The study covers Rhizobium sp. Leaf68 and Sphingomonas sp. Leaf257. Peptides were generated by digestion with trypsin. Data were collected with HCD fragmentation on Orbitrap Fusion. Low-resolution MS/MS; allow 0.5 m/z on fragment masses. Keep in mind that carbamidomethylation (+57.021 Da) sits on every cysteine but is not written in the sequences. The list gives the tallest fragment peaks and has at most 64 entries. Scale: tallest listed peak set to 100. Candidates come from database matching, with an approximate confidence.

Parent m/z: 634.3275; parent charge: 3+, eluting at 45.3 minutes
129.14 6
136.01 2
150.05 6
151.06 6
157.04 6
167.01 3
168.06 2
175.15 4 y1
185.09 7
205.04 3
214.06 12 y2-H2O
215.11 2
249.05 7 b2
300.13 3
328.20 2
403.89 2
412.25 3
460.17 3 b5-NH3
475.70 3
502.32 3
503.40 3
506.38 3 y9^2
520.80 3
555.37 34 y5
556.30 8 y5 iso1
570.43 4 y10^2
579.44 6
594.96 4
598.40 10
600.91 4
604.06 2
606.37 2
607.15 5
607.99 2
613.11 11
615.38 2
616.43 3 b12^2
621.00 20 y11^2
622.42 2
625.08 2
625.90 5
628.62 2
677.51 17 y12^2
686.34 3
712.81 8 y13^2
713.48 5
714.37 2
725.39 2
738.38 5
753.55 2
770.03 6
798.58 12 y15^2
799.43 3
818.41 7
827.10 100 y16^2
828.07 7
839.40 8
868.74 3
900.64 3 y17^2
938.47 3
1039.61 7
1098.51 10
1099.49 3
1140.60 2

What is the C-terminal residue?
Arginine, R.

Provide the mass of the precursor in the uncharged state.
1899.961 Da, calculated as (m/z − 1.00728) × 3.

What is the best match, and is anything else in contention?
TM[Oxidation]GGNAITQANRDPLLGR
Chance of being right: 99%

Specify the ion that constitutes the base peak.
m/z: 827.10 | Ion: y16^2 | Description: the last 16 residues (GGNAITQANRDPLLGR), charge 2+

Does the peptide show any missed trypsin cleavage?
1, located after R12.

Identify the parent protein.
serine-type D-Ala-D-Ala carboxypeptidase (HKX05_07025, A0A7Y7UQT7, Sphingomonas sanguinis), residues 209 to 226; the same sequence is also encoded elsewhere (other genes: 4).